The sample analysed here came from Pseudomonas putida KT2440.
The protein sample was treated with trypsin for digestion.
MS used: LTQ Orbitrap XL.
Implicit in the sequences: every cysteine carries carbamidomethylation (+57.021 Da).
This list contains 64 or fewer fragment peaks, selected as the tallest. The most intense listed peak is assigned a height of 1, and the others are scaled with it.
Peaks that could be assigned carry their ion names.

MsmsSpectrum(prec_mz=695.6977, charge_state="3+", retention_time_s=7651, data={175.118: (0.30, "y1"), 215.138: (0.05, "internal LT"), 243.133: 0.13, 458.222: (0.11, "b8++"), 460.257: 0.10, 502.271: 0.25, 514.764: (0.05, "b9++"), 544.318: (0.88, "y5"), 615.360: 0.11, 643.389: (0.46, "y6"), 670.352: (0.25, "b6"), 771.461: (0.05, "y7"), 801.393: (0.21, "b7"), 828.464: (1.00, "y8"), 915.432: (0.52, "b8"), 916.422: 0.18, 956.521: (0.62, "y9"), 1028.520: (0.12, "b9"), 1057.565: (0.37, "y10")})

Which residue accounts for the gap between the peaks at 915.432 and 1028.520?
The spacing comes out at 113.088. That corresponds to leucine or isoleucine (L/I), residue mass 113.084.

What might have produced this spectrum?
TSREPVMNLTQGQVGQALR
Estimated probability: 99%
Next best: none in contention